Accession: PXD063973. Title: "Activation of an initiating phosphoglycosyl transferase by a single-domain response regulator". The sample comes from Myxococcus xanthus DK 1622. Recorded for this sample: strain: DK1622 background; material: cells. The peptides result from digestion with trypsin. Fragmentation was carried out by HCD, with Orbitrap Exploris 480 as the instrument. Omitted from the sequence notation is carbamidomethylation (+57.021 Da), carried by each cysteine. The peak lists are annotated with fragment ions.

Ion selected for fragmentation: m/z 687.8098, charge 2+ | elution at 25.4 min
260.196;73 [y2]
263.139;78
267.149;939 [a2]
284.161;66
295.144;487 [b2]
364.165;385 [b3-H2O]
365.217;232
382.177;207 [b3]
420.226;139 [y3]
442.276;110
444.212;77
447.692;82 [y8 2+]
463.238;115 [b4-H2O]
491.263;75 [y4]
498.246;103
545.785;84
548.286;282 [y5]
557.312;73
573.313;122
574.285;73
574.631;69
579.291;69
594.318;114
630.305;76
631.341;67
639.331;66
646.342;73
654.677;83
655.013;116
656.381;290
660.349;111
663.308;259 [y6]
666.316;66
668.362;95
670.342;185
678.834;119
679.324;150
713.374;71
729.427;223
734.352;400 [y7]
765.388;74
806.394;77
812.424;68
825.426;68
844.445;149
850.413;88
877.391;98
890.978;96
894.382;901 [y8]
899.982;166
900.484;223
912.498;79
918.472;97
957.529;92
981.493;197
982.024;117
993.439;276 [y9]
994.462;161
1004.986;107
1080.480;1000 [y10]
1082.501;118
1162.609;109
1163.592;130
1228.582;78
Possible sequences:
#1 FFSVCADGACLK (99%)
PTMs: only the fixed ones; Chemical formula: C60H91N15O18S2; Monoisotopic mass: 1373.6108 Da; Bonds covered: 9 of 11; Protein's organism: Myxococcus xanthus; Precursor neutral mass: 1373.605 Da